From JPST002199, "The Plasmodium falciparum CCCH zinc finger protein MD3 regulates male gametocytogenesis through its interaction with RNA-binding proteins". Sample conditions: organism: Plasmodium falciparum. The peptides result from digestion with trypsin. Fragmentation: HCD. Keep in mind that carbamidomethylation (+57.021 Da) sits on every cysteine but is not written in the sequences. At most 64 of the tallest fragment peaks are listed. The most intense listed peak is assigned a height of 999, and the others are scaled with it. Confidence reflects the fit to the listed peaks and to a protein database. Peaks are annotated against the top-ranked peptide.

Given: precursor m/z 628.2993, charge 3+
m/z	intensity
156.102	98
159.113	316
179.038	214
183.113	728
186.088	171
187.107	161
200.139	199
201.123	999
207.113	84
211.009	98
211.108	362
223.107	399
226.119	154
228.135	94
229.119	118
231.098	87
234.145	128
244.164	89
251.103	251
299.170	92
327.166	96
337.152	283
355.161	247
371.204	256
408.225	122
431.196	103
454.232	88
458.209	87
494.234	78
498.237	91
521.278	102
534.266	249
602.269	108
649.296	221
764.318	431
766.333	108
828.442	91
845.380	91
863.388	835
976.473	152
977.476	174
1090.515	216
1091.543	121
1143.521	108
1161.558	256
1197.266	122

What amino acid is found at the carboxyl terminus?
Lysine, K.

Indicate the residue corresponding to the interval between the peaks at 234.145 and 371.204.
With a residue mass of 137.059, histidine (H) matches the gap of 137.059.

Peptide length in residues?
Residues: 17.

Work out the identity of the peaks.
159.113 internal SV-CO
186.088 internal AN
187.107 internal SV
200.139 internal NI-CO
201.123 a2
211.108 b2-H2O
223.107 internal SY-CO
228.135 internal NI
229.119 b2
234.145 y2
251.103 internal SY
299.170 internal ANI
355.161 b4-H2O
371.204 y3
454.232 b5-H2O
534.266 y4
649.296 y5
764.318 y6
845.380 y7-H2O
863.388 y7
976.473 y8
977.476 y8 isotope
1090.515 y9
1161.558 y10

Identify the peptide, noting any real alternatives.
EVGSVSYANIVDDYHSK
Confidence in the match: very strong